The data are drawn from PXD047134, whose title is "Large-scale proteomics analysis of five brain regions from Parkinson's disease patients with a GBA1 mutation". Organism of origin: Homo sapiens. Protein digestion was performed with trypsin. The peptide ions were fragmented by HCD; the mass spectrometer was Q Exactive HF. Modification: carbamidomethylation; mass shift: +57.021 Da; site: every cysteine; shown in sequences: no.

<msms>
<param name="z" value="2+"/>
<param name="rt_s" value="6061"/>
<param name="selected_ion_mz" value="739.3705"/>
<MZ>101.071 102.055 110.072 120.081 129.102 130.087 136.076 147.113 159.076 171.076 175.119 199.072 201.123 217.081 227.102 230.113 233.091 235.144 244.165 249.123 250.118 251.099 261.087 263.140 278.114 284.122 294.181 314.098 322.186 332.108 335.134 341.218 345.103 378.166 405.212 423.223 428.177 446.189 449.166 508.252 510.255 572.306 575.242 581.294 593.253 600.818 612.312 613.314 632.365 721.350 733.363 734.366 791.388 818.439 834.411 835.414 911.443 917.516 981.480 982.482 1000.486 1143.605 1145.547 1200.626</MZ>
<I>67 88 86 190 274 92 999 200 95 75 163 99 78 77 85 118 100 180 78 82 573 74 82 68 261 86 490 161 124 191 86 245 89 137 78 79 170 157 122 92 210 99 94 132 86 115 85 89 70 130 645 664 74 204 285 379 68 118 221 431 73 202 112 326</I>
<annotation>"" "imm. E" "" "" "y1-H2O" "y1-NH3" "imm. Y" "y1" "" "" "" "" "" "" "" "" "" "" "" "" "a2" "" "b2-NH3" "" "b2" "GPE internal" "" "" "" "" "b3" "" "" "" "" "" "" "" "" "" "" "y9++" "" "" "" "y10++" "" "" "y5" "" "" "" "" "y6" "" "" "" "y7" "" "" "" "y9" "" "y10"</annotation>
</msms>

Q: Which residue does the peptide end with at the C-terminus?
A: Lysine, symbol K.

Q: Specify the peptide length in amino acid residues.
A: 12 amino acid residues.

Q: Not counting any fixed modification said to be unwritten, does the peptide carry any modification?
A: No modifications to list.

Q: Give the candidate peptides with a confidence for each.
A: NYGPEVWEDIKK
Reliability: 0.99
Apparently also in the isolation window: ESDYFTPQGEFR/2 at m/z 738.33, with 175.119 is y1, 217.081 is b2, 322.186 is y2, 332.108 is b3, 508.252 is y4, 733.363 is y6, 834.411 is y7, 981.480 is y8